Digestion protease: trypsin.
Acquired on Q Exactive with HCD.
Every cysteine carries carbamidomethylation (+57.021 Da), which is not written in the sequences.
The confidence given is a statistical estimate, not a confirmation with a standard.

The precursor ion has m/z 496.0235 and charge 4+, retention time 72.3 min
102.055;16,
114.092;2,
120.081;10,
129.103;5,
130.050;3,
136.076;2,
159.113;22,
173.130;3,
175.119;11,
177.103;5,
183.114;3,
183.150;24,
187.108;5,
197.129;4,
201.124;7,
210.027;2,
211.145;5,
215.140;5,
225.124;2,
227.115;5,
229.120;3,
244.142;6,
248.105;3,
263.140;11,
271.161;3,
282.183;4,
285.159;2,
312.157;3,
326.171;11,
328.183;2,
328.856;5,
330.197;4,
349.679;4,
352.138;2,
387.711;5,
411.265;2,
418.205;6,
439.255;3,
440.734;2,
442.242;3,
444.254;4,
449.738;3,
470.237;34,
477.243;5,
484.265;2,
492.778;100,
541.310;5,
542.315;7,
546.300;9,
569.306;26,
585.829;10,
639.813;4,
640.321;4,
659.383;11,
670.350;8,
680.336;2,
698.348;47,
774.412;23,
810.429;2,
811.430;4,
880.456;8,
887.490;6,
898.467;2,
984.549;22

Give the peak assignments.
102.055 [immonium E]; 159.113 [int(SV-28)]; 173.130 [int(IS-28)]; 175.119 [y1]; 183.114 [int(IS-18)]; 183.150 [int(PI-28)]; 187.108 [int(SV)]; 197.129 [int(VP)]; 201.124 [int(IS)]; 211.145 [int(PI)]; 227.115 [b2-17]; 229.120 [int(EV)]; 244.142 [b2]; 285.159 [b5^2+]; 326.171 [int(PEV)]; 328.856 [y8^3+]; 330.197 [y5^2+]; 349.679 [b6^2+]; 387.711 [y6^2+]; 418.205 [y3]; 439.255 [int(PIDL)]; 440.734 [b8-18^2+]; 442.242 [a4]; 444.254 [y7^2+]; 449.738 [b8^2+]; 470.237 [b4]; 484.265 [y8-17^2+]; 492.778 [y8^2+]; 541.310 [a5]; 542.315 [y9^2+]; 546.300 [y4]; 569.306 [b5]; 585.829 [y10^2+]; 659.383 [y5]; 670.350 [a6]; 680.336 [b6-18]; 698.348 [b6]; 774.412 [y6]; 811.430 [b7]; 880.456 [b8-18]; 887.490 [y7]; 898.467 [b8]; 984.549 [y8]

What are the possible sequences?
SRPEVEISVPIDLKQDR
Confidence: high, 99%

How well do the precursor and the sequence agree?
With a calculated m/z of 496.0233, the error comes to +0.4 ppm.

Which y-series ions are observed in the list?
y1, y3, y4, y5, y6, y7, y8, y9 and y10.

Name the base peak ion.
m/z: 492.778 | Ion: y8^2+ | Description: the last 8 residues (PIDLKQDR), charge 2+

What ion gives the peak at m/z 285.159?
m/z 285.159 is identified as b5^2+, representing the first 5 residues (SRPEV), charge 2+.